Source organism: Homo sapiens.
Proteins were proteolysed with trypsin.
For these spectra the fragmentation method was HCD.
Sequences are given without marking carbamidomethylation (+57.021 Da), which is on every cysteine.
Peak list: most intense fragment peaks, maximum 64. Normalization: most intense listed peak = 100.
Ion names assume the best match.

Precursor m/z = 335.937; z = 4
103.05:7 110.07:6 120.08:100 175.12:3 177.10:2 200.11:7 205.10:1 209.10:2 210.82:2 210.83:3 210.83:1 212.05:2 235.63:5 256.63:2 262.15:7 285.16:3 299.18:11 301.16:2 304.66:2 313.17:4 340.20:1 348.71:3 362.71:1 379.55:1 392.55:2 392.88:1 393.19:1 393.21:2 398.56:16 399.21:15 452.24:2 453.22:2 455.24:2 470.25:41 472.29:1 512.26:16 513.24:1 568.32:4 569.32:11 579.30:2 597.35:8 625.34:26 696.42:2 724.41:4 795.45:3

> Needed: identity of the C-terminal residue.
It is arginine (R).

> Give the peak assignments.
[(110.07, "immonium H"), (120.08, "immonium F"), (175.12, "y(1)"), (177.10, "a(2)"), (200.11, "y(3)^2"), (205.10, "b(2)"), (209.10, "internal AH"), (235.63, "y(4)^2"), (262.15, "y(2)"), (285.16, "y(5)^2"), (301.16, "internal GSR"), (379.55, "y(10)^3"), (398.56, "y(11)^3"), (399.21, "y(3)"), (452.24, "y(4)-H2O"), (453.22, "y(4)-NH3"), (455.24, "internal SRPN"), (470.25, "y(4)"), (569.32, "y(5)")]

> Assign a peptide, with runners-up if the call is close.
1) FGSRPNLVAHSR (99%)

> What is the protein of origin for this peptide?
Zinc finger protein 467 (ZNF467, Q7Z7K2), residues 468 to 479.

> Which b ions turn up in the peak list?
b2.

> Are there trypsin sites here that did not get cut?
No missed sites.